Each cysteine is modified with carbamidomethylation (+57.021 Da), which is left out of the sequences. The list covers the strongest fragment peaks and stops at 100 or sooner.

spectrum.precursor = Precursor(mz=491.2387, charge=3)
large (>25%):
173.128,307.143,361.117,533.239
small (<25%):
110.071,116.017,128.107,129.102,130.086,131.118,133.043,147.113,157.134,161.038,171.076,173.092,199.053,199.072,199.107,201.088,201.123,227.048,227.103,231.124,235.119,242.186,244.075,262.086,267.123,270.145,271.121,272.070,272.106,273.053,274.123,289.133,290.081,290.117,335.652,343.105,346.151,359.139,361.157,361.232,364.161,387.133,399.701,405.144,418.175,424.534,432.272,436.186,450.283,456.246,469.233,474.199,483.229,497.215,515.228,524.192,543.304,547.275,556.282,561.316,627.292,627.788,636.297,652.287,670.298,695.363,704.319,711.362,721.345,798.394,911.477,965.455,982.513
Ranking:
1) SLCEALKHPECK 99%
Calculated mass: 1470.6959 Da
Matched intensity: 83%
Cleavages seen: 10 of 11
Stretches of unproven order: S1-L2
Assignments: 110.071 [imm H]; 129.102 [y_1-H2O+]; 130.086 [y_1-NH3+]; 133.043 [imm C(cam)]; 147.113 [y_1+]; 173.092 [EA-CO internal]; 173.128 [a_2+]; 199.107 [PE-CO internal]; 201.088 [EA internal]; 201.123 [b_2+]; 227.103 [PE internal]; 235.119 [HP internal]; 242.186 [LK internal]; 262.086 [CE-CO internal]; 267.123 [y_4++]; 272.070 [CE-H2O internal]; 274.123 [LC internal]; 289.133 [y_2-H2O+]; 290.081 [CE internal]; 290.117 [y_2-NH3+]; 307.143 [y_2+]; 335.652 [y_5++]; 343.105 [CEA-H2O internal]; 346.151 [HPE-H2O internal]; 361.117 [CEA internal]; 361.157 [b_3+]; 364.161 [HPE internal]; 387.133 [PEC internal]; 399.701 [y_6++]; 418.175 [y_3-H2O+]; 424.534 [y_10+++]; 436.186 [y_3+]; 450.283 [ALKH internal]; 456.246 [y_7++]; 474.199 [LCEA internal]; 515.228 [y_4-H2O+]; 524.192 [HPEC internal]; 533.239 [y_4+]; 547.275 [y_9-H2O++]; 556.282 [y_9++]; 627.292 [y_10-H2O++]; 627.788 [y_10-NH3++]; 636.297 [y_10++]; 652.287 [y_5-H2O+]; 670.298 [y_5+]; 798.394 [y_6+]; 911.477 [y_7+]; 982.513 [y_8+]

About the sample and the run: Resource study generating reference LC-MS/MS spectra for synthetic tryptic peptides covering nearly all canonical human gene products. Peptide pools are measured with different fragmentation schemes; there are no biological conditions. Recorded for this sample: run type: standard. These are HCD spectra. The sample consists of synthetic peptides.